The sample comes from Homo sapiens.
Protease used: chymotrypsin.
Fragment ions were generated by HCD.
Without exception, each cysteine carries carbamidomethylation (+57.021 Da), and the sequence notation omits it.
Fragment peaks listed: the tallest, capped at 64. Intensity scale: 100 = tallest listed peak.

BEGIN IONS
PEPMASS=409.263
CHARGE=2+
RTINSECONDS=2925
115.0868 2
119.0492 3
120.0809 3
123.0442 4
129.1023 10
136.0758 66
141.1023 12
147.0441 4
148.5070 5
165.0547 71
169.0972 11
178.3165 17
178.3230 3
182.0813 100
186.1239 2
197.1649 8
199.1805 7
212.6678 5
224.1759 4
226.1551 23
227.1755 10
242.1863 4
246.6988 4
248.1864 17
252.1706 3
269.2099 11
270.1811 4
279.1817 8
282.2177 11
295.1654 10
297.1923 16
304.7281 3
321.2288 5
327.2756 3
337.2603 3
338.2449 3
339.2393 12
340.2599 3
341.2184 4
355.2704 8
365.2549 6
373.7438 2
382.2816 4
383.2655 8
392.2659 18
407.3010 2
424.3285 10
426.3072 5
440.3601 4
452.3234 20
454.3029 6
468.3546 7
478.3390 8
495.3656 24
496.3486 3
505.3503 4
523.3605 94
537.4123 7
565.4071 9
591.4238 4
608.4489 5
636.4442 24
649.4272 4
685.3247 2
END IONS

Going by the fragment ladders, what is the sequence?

The neutral mass of the precursor (m/z 409.263, 2+) is 816.511 Da.

y ions read from the C-terminal end; the starting point is water plus a proton (19.018):
y1 182.0813: +163.0635 = Y
y2 295.1654: +113.0841 = L/I
y 649.4272: +354.2618 = residues not identified by this step
MH+ - last y ion: 168.09 = possibly A + P (order not shown)

We read the b series from the N-terminus, starting from a proton (1.007):
b2 169.0972: +168.0899 = possibly A + P (order not shown)
b3 297.1923: +128.0951 = K
b5 523.3605: +226.1682 = a gap consistent with L/I + L/I
b6 636.4442: +113.0837 = L/I
From the last b ion to the whole peptide (MH+ - H2O): 163.06 = Y

What the steps support is [gap 168.0899]K[gap 226.1682]LY; they leave the rest open. I and L are not distinguished.

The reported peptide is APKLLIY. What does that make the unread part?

168.0899 Da is AP, whose residues add up to 168.090.
226.1682 Da is LL, whose residues add up to 226.168.
Total: 816.511 Da calculated, 816.511 Da from the precursor.

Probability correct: 99%
Annotation:
y(1): 182.0813
y(2): 295.1654
y(5): 649.4272
y(6)++: 373.7438
b(2): 169.0972
b(3): 297.1923
b(5): 523.3605
b(6): 636.4442
b(3)-H2O: 279.1817
b(4)-H2O: 392.2659
b(5)-H2O: 505.3503
a(2): 141.1023
a(5): 495.3656
a(6): 608.4489
LL-CO internal: 199.1805
PK internal: 226.1551
LL internal: 227.1755
KL internal: 242.1863
PKL internal: 339.2393
LLI internal: 340.2599
KLL internal: 355.2704
PKLL internal: 452.3234
KLLI internal: 468.3546
PKLLI internal: 565.4071
imm Y: 136.0758